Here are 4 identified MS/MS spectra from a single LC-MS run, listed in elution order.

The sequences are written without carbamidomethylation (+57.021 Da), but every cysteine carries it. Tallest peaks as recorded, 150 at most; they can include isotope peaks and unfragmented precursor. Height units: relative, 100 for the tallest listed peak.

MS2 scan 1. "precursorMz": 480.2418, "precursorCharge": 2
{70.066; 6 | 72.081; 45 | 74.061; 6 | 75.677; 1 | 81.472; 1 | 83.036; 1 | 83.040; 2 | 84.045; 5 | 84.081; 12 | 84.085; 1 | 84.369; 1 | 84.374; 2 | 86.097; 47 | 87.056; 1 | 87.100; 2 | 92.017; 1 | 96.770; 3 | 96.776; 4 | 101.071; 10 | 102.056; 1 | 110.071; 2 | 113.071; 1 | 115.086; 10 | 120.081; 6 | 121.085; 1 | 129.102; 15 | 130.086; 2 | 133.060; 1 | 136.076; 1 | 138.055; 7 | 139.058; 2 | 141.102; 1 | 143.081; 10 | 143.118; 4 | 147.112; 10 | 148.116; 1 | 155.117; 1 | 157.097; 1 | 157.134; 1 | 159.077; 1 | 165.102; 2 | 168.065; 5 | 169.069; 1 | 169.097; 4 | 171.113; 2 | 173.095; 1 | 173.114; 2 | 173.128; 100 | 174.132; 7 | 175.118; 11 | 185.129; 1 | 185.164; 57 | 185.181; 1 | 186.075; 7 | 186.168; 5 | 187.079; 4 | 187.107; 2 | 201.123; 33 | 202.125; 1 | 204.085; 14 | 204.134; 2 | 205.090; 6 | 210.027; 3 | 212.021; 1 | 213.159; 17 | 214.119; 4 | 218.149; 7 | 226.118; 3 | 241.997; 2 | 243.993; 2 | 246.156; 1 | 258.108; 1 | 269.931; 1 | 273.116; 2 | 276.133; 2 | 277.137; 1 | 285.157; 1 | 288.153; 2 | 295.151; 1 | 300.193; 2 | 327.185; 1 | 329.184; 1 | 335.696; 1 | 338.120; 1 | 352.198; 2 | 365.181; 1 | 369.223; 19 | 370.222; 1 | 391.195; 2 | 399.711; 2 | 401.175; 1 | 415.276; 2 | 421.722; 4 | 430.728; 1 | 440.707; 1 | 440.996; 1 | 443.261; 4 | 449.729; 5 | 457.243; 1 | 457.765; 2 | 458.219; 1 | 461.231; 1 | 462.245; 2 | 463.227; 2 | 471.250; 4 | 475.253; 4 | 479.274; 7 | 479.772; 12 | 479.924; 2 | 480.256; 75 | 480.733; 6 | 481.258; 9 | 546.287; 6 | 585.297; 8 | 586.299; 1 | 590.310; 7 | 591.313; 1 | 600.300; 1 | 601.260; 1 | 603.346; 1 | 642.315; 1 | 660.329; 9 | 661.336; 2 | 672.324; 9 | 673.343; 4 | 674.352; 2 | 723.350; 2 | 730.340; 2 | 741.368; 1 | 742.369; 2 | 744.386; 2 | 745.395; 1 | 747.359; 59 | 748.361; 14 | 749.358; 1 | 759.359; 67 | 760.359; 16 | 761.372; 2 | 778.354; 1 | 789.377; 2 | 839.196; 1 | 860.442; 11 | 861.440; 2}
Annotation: 175.118 = y(1) +R | 369.223 = y(3) +PP | 585.297 = y(5) +SE | 672.324 = y(6) +S | 759.359 = y(7) +S | 201.123 = b(2) +TV | 288.153 = b(3) +S | 352.198 = y(3)-NH3 | 480.256 = y(4)-H2O | 74.061 = a(1) | 173.128 = a(2) | 70.066 = Imm-P | 72.081 = Imm-V | 84.045 = Imm-E-H2O | 102.056 = Imm-E | 174.132 = a(2) iso1 | 202.125 = b(2) iso1 | 370.222 = y(3) iso1 | 481.258 = y(4)-H2O iso1 | 586.299 = y(5) iso1 | 760.359 = y(7) iso1
Peptide: TVSSSEPPR
Confidence in the match: 0.98
Calculated monoisotopic mass: 958.4720 Da; Share of listed intensity explained: 44%; Cleavages seen: 5 of 8

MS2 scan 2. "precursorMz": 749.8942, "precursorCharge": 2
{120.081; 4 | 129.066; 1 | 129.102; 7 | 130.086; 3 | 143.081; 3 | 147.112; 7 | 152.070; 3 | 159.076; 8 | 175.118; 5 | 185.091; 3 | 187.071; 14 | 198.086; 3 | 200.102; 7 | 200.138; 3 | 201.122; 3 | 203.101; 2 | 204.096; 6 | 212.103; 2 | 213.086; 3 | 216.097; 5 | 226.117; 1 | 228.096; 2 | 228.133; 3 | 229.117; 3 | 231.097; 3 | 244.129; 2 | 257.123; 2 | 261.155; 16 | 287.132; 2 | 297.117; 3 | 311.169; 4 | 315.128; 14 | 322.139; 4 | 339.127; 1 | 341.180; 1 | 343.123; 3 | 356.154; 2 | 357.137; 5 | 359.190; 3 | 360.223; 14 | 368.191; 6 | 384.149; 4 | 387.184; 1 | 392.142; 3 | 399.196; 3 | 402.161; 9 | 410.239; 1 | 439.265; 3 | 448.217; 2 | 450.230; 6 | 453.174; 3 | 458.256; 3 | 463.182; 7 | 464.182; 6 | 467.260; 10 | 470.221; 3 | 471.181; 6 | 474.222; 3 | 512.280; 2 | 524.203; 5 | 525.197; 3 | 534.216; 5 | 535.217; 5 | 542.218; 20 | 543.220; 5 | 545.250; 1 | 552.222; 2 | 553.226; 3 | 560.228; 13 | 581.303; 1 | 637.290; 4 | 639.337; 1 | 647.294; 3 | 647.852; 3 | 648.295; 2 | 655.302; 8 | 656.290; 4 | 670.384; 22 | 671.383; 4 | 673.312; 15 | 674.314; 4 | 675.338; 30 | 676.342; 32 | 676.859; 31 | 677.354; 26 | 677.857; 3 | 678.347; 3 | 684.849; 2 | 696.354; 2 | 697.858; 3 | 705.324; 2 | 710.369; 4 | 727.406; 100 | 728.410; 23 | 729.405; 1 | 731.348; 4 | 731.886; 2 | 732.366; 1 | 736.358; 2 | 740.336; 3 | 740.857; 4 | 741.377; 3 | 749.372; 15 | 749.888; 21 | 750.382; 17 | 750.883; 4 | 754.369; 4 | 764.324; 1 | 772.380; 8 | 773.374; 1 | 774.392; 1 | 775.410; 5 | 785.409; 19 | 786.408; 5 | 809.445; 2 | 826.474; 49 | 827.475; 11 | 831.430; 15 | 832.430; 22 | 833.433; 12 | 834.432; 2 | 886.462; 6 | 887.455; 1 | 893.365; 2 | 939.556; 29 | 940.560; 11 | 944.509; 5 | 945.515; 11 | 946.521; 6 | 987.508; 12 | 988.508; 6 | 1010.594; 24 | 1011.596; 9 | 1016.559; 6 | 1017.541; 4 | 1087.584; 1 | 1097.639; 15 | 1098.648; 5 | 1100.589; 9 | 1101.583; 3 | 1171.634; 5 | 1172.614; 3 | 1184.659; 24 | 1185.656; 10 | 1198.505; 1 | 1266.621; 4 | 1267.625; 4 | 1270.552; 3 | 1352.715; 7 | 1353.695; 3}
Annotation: 147.112 = y(1) +K | 261.155 = y(2) +N | 360.223 = y(3) +V | 670.384 = y(6) +PNV | 727.406 = y(7) +G | 826.474 = y(8) +V | 939.556 = y(9) +L | 1010.594 = y(10) +A | 1184.659 = y(12) +SS | 187.071 = b(2) +DA | 315.128 = b(3) +Q | 402.161 = b(4) +S | 560.228 = b(6) +SA | 673.312 = b(7) +L | 772.380 = b(8) +V | 129.102 = y(1)-H2O | 130.086 = y(1)-NH3 | 244.129 = y(2)-NH3 | 809.445 = y(8)-NH3 | 647.852 = y(13)-H2O 2+ | 297.117 = b(3)-H2O | 384.149 = b(4)-H2O | 471.181 = b(5)-H2O | 542.218 = b(6)-H2O | 655.302 = b(7)-H2O | 656.290 = b(7)-NH3 | 754.369 = b(8)-H2O | 159.076 = a(2) | 287.132 = a(3) | 741.377 = prec-NH3 2+ | 749.888 = prec 2+ | 198.086 = QS-H2O internal | 200.102 = AQ internal | 212.103 = PN internal | 216.097 = QS internal | 311.169 = PNV internal | 359.190 = SSAL internal | 368.191 = VGPN internal | 410.239 = PNVV internal | 543.220 = b(6)-H2O iso1 | 671.383 = y(6) iso1 | 674.314 = b(7) iso1 | 728.410 = y(7) iso1 | 827.475 = y(8) iso1 | 940.560 = y(9) iso1 | 1011.596 = y(10) iso1 | 1185.656 = y(12) iso1
Peptide: DAQSSALVGPNVVNK
Confidence in the match: 0.99
Calculated monoisotopic mass: 1497.7787 Da; Share of listed intensity explained: 50%; Cleavages seen: 11 of 14

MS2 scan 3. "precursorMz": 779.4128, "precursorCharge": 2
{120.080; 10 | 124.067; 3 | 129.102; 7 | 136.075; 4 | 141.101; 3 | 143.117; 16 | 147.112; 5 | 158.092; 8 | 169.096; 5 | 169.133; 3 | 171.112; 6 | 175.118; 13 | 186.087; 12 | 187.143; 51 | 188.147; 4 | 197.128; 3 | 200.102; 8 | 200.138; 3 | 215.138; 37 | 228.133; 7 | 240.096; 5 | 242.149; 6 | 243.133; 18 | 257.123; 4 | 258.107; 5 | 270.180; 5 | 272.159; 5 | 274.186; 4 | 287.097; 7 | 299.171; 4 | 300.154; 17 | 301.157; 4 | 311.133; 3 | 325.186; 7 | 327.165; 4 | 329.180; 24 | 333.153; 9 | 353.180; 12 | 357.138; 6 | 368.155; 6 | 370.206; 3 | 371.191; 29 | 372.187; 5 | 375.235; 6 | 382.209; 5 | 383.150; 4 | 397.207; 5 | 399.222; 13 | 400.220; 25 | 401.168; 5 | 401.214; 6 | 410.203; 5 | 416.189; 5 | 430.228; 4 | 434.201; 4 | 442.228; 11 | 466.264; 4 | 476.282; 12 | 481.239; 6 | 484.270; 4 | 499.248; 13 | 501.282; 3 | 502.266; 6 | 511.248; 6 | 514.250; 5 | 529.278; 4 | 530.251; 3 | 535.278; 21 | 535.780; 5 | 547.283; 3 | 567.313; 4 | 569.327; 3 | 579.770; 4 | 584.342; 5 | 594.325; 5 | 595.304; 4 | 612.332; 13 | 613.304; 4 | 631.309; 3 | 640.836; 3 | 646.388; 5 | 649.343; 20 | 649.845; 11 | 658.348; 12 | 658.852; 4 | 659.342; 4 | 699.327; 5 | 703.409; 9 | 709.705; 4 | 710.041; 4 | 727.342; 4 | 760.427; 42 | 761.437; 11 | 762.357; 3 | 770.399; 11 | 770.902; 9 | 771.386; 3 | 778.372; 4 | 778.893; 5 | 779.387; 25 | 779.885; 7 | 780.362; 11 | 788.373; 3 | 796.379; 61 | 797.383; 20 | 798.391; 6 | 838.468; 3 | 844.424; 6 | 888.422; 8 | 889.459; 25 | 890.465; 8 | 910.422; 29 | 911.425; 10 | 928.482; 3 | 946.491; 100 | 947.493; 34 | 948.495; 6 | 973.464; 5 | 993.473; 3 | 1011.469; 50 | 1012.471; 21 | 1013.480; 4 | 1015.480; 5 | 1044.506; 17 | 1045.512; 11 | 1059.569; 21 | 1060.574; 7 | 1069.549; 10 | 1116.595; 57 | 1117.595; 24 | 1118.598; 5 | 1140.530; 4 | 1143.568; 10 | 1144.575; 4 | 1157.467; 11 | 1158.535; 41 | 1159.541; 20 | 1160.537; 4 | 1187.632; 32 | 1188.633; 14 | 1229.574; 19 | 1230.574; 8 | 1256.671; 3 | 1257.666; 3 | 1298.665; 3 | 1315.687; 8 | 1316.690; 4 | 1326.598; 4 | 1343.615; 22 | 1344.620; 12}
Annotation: 175.118 = y(1) +R | 274.186 = y(2) +V | 375.235 = y(3) +T | 476.282 = y(4) +T | 646.388 = y(6) +GI | 703.409 = y(7) +G | 760.427 = y(8) +G | 946.491 = y(10) +GE | 1059.569 = y(11) +L | 1116.595 = y(12) +G | 1187.632 = y(13) +A | 594.325 = y(13) 2+ | 1315.687 = y(14) +Q | 658.348 = y(14) 2+ | 243.133 = b(2) +LE | 371.191 = b(3) +Q | 442.228 = b(4) +A | 499.248 = b(5) +G | 612.332 = b(6) +L | 158.092 = y(1)-NH3 | 928.482 = y(10)-H2O | 1298.665 = y(14)-NH3 | 649.343 = y(14)-H2O 2+ | 353.180 = b(3)-H2O | 481.239 = b(5)-H2O | 595.304 = b(6)-NH3 | 215.138 = a(2) | 770.399 = prec-H2O 2+ | 143.117 = GL-CO internal | 171.112 = GL internal | 200.102 = QA internal | 228.133 = GLG internal | 240.096 = EQ-H2O internal | 242.149 = AGL internal | 257.123 = QAG internal | 258.107 = EQ internal | 272.159 = GIT internal | 299.171 = AGLG internal | 300.154 = LGE internal | 329.180 = GGIT internal | 370.206 = QAGL internal | 301.157 = LGE internal iso1 | 649.845 = y(14)-H2O 2+ iso1 | 658.852 = y(14) 2+ iso1 | 761.437 = y(8) iso1 | 770.902 = prec-H2O 2+ iso1 | 947.493 = y(10) iso1 | 948.495 = y(10) iso2 | 1060.574 = y(11) iso1 | 1117.595 = y(12) iso1 | 1118.598 = y(12) iso2 | 1188.633 = y(13) iso1 | 1316.690 = y(14) iso1
Peptide: LEQAGLGEGGGITTVR
Confidence in the match: 0.99
Calculated monoisotopic mass: 1556.8158 Da; Share of listed intensity explained: 46%; Cleavages seen: 12 of 15

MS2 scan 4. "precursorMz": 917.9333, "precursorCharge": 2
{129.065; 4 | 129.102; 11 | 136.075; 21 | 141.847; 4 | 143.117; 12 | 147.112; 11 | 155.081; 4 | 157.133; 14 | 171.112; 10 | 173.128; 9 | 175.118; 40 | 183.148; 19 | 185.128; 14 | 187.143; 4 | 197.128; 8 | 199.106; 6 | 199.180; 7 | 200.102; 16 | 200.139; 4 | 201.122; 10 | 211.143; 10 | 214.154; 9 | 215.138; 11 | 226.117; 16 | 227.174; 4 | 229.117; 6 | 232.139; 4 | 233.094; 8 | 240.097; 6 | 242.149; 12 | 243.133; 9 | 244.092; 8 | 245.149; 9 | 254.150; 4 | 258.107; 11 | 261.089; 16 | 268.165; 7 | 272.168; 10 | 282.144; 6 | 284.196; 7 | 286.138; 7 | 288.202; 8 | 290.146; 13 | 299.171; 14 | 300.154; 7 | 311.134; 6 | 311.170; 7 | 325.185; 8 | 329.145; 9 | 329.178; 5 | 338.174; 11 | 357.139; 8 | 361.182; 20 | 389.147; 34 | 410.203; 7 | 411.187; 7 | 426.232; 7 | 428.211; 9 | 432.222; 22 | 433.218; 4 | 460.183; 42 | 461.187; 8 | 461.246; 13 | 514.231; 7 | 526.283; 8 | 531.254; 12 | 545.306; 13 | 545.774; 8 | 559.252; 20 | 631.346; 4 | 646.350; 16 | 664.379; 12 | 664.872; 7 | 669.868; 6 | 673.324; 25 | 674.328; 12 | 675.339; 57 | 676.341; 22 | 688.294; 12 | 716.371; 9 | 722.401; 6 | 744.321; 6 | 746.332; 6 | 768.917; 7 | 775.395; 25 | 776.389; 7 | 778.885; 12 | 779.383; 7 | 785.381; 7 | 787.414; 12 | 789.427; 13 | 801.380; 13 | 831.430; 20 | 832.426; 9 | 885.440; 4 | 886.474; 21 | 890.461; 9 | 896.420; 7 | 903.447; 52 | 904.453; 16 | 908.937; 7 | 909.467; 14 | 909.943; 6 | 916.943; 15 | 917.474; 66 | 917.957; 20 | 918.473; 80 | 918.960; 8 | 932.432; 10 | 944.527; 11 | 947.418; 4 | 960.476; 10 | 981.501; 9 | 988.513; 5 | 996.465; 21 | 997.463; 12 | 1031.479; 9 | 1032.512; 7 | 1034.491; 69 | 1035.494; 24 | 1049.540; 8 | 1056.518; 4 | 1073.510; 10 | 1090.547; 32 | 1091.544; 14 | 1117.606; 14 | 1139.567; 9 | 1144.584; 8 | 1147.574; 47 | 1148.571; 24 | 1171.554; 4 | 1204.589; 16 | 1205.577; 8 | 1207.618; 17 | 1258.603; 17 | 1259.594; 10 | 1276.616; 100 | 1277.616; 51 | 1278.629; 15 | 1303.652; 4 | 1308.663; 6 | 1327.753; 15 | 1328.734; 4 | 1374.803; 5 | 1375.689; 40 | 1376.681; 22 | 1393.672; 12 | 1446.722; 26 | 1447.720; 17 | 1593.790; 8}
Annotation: 175.118 = y(1) +R | 290.146 = y(2) +D | 361.182 = y(3) +A | 432.222 = y(4) +A | 545.306 = y(5) +L | 646.350 = y(6) +T | 775.395 = y(7) +E | 903.447 = y(8) +Q | 1034.491 = y(9) +M | 1147.574 = y(10) +L | 1276.616 = y(11) +E | 1375.689 = y(12) +V | 1446.722 = y(13) +A | 261.089 = b(2) +ME | 389.147 = b(3) +Q | 460.183 = b(4) +A | 559.252 = b(5) +V | 688.294 = b(6) +E | 801.380 = b(7) +L | 885.440 = y(8)-H2O | 1258.603 = y(11)-H2O | 778.885 = y(14)-H2O 2+ | 233.094 = a(2) | 531.254 = a(5) | 908.937 = prec-H2O 2+ | 143.117 = AV-CO internal | 157.133 = LA-CO internal | 171.112 = AV internal | 185.128 = LA internal | 187.143 = TL-CO internal | 197.128 = TL-H2O internal | 200.102 = QA internal | 201.122 = VE-CO internal | 215.138 = TL internal | 229.117 = VE internal | 240.097 = EQ-H2O internal | 243.133 = EL internal | 258.107 = EQ internal | 282.144 = AVE-H2O internal | 299.171 = QAV internal | 300.154 = AVE internal | 311.134 = EQA-H2O internal | 329.145 = EQA internal | 428.211 = EQAV internal | 461.187 = b(4) iso1 | 779.383 = y(14)-H2O 2+ iso1 | 904.453 = y(8) iso1 | 1035.494 = y(9) iso1 | 1148.571 = y(10) iso1 | 1277.616 = y(11) iso1 | 1278.629 = y(11) iso2 | 1376.681 = y(12) iso1 | 1447.720 = y(13) iso1
Peptide: MEQAVELMQETLAADR
Confidence in the match: 0.99
Calculated monoisotopic mass: 1833.8601 Da; Share of listed intensity explained: 49%; Cleavages seen: 14 of 15

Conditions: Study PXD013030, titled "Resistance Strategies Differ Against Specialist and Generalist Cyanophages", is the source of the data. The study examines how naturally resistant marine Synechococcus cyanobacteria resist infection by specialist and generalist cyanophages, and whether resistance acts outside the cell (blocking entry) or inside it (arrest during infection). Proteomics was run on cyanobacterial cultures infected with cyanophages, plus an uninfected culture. Proteins extracted in 2% SDC with sonication, reduced, alkylated and digested twice with trypsin, desalted on C18 tips; label-free reverse-phase nanoLC (180 min gradient) on a Q Exactive Plus, positive mode, top-10 HCD. Experimental condition: organism: Synechococcus; treatment: cyanophage infection. Proteolysis: trypsin. Ions fragmented via HCD.